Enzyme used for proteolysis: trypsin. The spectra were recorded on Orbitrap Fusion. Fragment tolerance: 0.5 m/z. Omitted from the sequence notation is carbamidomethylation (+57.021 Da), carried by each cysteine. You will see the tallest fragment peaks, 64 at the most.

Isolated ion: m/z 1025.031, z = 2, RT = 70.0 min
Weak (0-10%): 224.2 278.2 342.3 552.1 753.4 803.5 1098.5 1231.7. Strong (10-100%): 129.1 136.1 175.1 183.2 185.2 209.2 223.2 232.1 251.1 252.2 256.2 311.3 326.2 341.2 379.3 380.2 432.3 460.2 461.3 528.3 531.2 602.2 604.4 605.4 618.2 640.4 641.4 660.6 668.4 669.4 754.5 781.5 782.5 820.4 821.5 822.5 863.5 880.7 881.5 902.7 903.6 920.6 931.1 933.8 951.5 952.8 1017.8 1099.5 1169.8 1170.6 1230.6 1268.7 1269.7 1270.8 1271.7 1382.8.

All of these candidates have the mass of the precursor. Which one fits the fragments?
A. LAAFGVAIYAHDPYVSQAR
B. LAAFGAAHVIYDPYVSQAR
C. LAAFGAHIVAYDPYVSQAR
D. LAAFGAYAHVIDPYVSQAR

Choice C (LAAFGAHIVAYDPYVSQAR). b and y ions matched to peaks: 7 for A, 11 for B, 15 for C and 8 for D.

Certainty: 99%
Fragment ions:
820.4,y7
175.1,y1
1268.7,y11
668.4,b7
640.4,a7
781.5,b8
185.2,b2
880.7,b9
531.2,b6
256.2,b3
461.3,y4
136.1,Imm-Y
951.5,b10
1098.5,y9
753.4,a8